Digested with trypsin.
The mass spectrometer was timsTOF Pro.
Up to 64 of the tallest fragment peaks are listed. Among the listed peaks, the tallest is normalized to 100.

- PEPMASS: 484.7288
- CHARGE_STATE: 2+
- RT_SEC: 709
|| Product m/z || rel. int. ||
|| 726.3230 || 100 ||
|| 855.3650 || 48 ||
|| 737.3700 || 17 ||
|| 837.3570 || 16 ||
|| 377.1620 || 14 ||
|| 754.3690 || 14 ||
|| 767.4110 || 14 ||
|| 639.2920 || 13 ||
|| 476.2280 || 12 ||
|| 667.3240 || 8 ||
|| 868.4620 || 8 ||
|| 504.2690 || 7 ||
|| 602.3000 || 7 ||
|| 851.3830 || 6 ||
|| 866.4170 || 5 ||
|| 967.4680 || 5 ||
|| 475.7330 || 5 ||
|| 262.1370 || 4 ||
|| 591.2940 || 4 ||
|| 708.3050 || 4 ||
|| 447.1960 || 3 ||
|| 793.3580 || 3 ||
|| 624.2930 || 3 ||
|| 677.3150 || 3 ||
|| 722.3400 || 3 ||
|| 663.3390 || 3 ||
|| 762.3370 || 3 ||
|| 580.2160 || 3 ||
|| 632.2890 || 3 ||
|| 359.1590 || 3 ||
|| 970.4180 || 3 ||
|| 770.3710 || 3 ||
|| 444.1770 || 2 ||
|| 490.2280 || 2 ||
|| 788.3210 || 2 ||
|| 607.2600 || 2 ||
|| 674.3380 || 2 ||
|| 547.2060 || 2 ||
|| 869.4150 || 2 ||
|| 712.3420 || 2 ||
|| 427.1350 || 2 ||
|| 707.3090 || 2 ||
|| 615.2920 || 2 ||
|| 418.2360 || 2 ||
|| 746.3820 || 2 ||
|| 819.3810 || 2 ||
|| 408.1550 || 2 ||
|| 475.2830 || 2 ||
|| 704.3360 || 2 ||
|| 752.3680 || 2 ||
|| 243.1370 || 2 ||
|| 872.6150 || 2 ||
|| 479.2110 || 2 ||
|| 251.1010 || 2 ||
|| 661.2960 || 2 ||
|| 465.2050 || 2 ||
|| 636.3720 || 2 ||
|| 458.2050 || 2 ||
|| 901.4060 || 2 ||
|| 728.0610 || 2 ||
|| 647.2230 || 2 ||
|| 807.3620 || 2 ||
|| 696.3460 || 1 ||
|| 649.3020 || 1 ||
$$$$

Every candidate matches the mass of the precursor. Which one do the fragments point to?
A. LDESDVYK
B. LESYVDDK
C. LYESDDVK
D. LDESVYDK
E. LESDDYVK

LESYVDDK (B). Compare the matched b and y ions: 1 for A, 6 for B, 2 for C, 2 for D and 4 for E.

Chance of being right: 99%
Assignments: 262.1370 -> y2; 377.1620 -> y3; 476.2280 -> y4; 639.2920 -> y5; 726.3230 -> y6; 855.3650 -> y7; 837.3570 -> y7-18; 251.1010 -> internal-SY; 479.2110 -> internal-ESYV